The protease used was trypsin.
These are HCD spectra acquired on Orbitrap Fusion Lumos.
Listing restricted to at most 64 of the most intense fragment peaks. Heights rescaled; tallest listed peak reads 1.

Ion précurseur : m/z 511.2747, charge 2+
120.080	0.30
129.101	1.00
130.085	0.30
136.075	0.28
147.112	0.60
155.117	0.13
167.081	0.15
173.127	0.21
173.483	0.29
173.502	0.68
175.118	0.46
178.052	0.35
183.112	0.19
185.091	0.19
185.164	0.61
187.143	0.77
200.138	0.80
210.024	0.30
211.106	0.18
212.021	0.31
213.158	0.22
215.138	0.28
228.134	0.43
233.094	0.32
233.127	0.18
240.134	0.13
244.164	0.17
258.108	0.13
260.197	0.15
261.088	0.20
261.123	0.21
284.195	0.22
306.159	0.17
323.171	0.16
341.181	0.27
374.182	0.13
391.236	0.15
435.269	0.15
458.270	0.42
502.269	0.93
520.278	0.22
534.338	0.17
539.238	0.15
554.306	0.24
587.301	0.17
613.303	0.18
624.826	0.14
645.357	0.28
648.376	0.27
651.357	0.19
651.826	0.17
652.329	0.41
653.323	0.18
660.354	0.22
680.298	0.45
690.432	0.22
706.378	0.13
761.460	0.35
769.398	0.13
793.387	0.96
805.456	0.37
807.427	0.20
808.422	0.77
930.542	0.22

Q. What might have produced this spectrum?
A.
- EMLKEMIK: very high

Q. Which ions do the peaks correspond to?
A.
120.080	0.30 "?"
129.101	1.00 "y1-H2O"
130.085	0.30 "y1-NH3"
136.075	0.28 "?"
147.112	0.60 "y1"
155.117	0.13 "?"
167.081	0.15 "?"
173.127	0.21 "?"
173.483	0.29 "?"
173.502	0.68 "?"
175.118	0.46 "?"
178.052	0.35 "?"
183.112	0.19 "?"
185.091	0.19 "?"
185.164	0.61 "?"
187.143	0.77 "?"
200.138	0.80 "?"
210.024	0.30 "?"
211.106	0.18 "?"
212.021	0.31 "?"
213.158	0.22 "?"
215.138	0.28 "?"
228.134	0.43 "?"
233.094	0.32 "a2"
233.127	0.18 "?"
240.134	0.13 "?"
244.164	0.17 "?"
258.108	0.13 "?"
260.197	0.15 "y2"
261.088	0.20 "b2"
261.123	0.21 "?"
284.195	0.22 "?"
306.159	0.17 "?"
323.171	0.16 "?"
341.181	0.27 "?"
374.182	0.13 "?"
391.236	0.15 "y3"
435.269	0.15 "?"
458.270	0.42 "?"
502.269	0.93 "b4"
520.278	0.22 "y4"
534.338	0.17 "?"
539.238	0.15 "?"
554.306	0.24 "?"
587.301	0.17 "?"
613.303	0.18 "b5-H2O"
624.826	0.14 "?"
645.357	0.28 "?"
648.376	0.27 "y5"
651.357	0.19 "?"
651.826	0.17 "?"
652.329	0.41 "?"
653.323	0.18 "?"
660.354	0.22 "?"
680.298	0.45 "?"
690.432	0.22 "?"
706.378	0.13 "?"
761.460	0.35 "y6"
769.398	0.13 "?"
793.387	0.96 "?"
805.456	0.37 "?"
807.427	0.20 "?"
808.422	0.77 "?"
930.542	0.22 "?"

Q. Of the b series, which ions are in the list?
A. b2 and b4.

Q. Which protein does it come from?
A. Pyruvate kinase PKM (Pkm, P52480), residues 59 to 66.

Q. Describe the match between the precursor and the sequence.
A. The theoretical m/z is 511.2747, which gives an error of +0.1 ppm.

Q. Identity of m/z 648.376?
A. It is y5 at m/z 648.376: the last 5 residues (KEMIK), charge 1+.